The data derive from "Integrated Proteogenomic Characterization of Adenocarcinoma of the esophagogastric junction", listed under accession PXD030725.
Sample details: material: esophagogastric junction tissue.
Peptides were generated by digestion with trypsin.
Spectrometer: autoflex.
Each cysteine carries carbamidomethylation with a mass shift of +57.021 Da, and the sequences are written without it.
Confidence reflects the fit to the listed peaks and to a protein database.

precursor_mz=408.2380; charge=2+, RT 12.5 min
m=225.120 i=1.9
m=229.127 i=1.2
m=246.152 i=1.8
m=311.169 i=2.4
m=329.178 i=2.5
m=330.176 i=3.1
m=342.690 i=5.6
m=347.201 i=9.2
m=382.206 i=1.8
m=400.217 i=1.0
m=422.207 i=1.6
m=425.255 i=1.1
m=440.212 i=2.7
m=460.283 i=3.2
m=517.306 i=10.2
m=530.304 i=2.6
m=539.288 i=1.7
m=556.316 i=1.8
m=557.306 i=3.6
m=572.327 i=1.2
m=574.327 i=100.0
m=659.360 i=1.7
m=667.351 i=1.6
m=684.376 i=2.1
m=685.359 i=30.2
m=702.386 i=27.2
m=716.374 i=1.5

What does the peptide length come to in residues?
8 amino acid residues.

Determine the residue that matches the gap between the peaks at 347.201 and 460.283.
gap=113.082; residue=leucine or isoleucine (L/I); residue mass=113.084

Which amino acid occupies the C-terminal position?
Arginine, i.e. R.

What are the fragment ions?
{"246.152": "y2 +AR", "347.201": "y3 +T", "460.283": "y4 +L", "517.306": "y5 +G", "574.327": "y6 +G", "702.386": "y7 +Q", "229.127": "y2-NH3", "330.176": "y3-NH3", "556.316": "y6-H2O", "557.306": "y6-NH3", "684.376": "y7-H2O", "685.359": "y7-NH3", "342.690": "y7-H2O 2+", "225.120": "b2-NH3", "329.178": "internal GGLT"}

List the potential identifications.
LQGGLTAR
Confidence in the match: confident